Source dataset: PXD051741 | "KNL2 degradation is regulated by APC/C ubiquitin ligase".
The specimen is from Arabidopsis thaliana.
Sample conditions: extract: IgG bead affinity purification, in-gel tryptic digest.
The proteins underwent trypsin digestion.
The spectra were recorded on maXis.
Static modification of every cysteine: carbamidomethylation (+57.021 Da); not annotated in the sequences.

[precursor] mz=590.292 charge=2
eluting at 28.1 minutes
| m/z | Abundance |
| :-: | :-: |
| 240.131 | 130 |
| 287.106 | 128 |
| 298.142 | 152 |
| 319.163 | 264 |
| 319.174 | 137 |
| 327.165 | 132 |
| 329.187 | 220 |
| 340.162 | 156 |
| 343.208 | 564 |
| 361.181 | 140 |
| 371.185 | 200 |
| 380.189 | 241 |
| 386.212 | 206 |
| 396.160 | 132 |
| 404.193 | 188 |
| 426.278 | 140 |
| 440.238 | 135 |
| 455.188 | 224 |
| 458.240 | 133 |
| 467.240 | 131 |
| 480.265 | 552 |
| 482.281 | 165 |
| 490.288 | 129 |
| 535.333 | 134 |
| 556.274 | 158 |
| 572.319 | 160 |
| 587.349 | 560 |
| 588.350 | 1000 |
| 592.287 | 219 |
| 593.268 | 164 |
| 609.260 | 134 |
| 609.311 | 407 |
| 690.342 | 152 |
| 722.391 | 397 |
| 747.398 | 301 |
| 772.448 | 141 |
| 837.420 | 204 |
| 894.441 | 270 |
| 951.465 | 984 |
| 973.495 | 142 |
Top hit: DLGGDLEHPAR
Conf.: secure, 99%
Close rivals: -
Mods: none | Molecular formula: C49H78N16O18 | Matched intensity: 38% | Cleavages seen: 7 of 10 | Observed mass: 1178.569 Da | Order not fixed by the main ion series: D1-L2, P9-R11
Ion assignments:
343.208,y3
480.265,y4
609.311,y5
722.391,y6
837.420,y7
894.441,y8
951.465,y9
592.287,y5-17
380.189,int(LEH)